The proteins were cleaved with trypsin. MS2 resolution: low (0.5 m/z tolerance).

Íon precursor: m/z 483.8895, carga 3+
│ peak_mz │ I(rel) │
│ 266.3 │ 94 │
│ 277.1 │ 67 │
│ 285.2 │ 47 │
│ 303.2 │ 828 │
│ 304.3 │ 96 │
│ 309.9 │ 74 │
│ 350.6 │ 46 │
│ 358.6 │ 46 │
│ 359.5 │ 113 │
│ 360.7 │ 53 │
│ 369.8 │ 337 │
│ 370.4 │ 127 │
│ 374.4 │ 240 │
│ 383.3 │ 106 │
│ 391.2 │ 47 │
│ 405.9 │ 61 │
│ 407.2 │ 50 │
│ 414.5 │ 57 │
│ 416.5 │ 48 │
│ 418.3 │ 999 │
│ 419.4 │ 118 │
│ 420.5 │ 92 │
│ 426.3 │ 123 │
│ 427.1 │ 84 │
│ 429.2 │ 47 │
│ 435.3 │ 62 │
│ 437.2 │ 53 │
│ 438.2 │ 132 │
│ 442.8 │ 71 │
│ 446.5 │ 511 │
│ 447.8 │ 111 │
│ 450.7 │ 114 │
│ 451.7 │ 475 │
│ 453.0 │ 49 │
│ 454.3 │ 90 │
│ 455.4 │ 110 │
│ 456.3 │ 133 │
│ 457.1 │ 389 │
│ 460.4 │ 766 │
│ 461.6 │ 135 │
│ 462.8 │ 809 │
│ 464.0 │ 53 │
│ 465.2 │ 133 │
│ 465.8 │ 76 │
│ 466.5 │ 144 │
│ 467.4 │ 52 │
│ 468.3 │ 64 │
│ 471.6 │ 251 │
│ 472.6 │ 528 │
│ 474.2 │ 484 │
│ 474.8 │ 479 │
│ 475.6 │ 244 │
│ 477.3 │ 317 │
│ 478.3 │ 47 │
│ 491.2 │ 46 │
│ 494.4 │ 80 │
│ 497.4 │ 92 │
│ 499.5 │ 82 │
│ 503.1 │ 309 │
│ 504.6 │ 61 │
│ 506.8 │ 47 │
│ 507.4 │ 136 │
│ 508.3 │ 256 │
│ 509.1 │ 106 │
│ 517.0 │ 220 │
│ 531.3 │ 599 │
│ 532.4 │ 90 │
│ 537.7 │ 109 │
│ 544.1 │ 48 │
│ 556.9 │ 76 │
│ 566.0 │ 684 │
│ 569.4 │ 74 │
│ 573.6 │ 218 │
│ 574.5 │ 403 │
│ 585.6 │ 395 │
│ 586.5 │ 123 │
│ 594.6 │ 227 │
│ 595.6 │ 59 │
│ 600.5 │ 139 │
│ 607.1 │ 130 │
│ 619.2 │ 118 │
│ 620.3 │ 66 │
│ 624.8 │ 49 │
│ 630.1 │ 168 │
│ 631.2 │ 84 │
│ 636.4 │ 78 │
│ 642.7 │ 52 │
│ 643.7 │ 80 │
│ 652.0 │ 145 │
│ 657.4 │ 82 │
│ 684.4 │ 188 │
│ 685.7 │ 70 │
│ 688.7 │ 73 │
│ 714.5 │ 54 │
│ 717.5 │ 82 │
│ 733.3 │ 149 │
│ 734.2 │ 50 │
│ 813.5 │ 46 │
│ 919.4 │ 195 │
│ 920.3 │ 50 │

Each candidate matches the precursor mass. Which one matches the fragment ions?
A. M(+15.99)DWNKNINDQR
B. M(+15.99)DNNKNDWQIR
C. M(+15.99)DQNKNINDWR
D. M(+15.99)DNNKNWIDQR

Option D. The number of matched b and y ions is 8 for A, 10 for B, 4 for C and 18 for D.

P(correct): 0.99
Peaks accounted for: 303.2 [y2 +QR] | 418.3 [y3 +D] | 531.3 [y4 +I] | 266.3 [y4(2+)] | 717.5 [y5 +W] | 359.5 [y5(2+)] | 537.7 [y8(2+) +NKN] | 594.6 [y9(2+) +N] | 652.0 [y10(2+) +D] | 491.2 [b4] | 619.2 [b5 +K] | 733.3 [b6 +N] | 919.4 [b7 +W] | 460.4 [b7(2+)] | 517.0 [b8(2+) +I] | 574.5 [b9(2+) +D] | 419.4 [y3 iso1] | 532.4 [y4 iso1] | 734.2 [b6 iso1] | 920.3 [b7 iso1]